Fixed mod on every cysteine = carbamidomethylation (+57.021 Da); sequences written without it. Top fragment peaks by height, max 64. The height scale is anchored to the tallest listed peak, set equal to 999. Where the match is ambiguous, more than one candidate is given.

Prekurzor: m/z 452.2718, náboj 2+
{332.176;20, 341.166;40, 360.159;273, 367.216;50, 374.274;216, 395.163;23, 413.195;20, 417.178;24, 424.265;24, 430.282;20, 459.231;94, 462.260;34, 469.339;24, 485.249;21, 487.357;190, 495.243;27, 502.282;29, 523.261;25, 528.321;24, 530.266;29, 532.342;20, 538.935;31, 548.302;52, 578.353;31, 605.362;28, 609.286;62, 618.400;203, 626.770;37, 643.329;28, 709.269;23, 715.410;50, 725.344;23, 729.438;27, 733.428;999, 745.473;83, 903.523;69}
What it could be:
- GIDMIVKK	99%
Chemical formula: C40H74N10O11S; Bond coverage: 4 of 7; Residues the ladder does not order: G1-I2, V6-K8
Explained peaks:
360.159	internal IDM
367.216	y_6^2
374.274	y_3
417.178	b_4
487.357	y_4
530.266	b_5
618.400	y_5
715.410	y_6-18
733.428	y_6

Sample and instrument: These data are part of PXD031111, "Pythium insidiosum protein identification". The specimen is from Pythium sp. PV So7. Sample conditions: strain: Pi-S; material: cell-free culture filtrate; medium: Sabouraud dextrose broth; time: 7 days; treatment: 37 °C (body temperature). The digesting enzyme was trypsin. Data were collected on Bruker Daltonics micrOTOF series.